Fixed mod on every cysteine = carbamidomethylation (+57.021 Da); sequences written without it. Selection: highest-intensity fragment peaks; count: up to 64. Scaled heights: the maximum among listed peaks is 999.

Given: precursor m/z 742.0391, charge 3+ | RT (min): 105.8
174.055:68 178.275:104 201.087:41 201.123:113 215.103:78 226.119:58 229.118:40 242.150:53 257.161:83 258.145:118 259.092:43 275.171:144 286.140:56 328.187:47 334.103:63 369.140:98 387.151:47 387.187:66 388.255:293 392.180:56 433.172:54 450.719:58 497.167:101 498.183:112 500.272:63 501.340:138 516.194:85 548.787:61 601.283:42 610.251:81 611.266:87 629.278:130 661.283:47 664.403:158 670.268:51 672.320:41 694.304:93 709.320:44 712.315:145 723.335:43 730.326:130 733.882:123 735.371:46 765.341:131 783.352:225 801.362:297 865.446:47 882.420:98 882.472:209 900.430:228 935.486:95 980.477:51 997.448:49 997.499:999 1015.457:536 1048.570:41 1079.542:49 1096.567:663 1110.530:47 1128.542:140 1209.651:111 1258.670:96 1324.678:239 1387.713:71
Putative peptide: EGAEELTAVDIVDW[Dioxidation]YLLQK
How sure: 90%
Chemical formula: C100H154N22O35; Calculated monoisotopic mass: 2223.0947 Da; Error: +0.3 ppm; Backbone bonds with an ion: 14 of 18; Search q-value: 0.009; Neutral mass: 2223.095 Da
Explained peaks:
997.499: y7
1096.567: y8
1015.457: b10
801.362: b8
388.255: y3
1324.678: y10
900.430: b9
783.352: b8-H2O
882.472: y6
664.403: y5
712.315: b7-H2O
275.171: y2
1128.542: b11
501.340: y4
629.278: b6
730.326: b7
258.145: y2-NH3
201.123: int DI-CO
498.183: b5-H2O
1209.651: y9
497.167: int DW[Dioxidation]Y
369.140: b4-H2O
882.420: b9-H2O
611.266: b6-H2O
516.194: b5
257.161: y2-H2O
610.251: int DW[Dioxidation]YL
215.103: int VD
387.187: int TAVD
334.103: int DW[Dioxidation]
548.787: y8^2
286.140: int AVD
433.172: int VDW[Dioxidation]
242.150: int LQ
980.477: y7-NH3
997.448: b10-H2O
1079.542: y8-NH3
1110.530: b11-H2O
328.187: int VDI
865.446: y6-NH3
387.151: b4
259.092: int EE
601.283: a6
201.087: int AE
229.118: int DI

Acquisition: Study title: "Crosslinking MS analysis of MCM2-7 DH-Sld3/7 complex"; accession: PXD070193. The sample material stems from Saccharomyces cerevisiae. Sample conditions: run type: fraction series; material: purified MCM2-7 double hexamer-Sld3/Sld7 protein complex; treatment: BS3 crosslinking; dose: 5 mM BS3; extract: tryptic peptides, size exclusion enriched crosslinked peptides; fraction: SEC fraction 8. The protein sample was treated with trypsin for digestion. Acquisition was done on Orbitrap Fusion Lumos.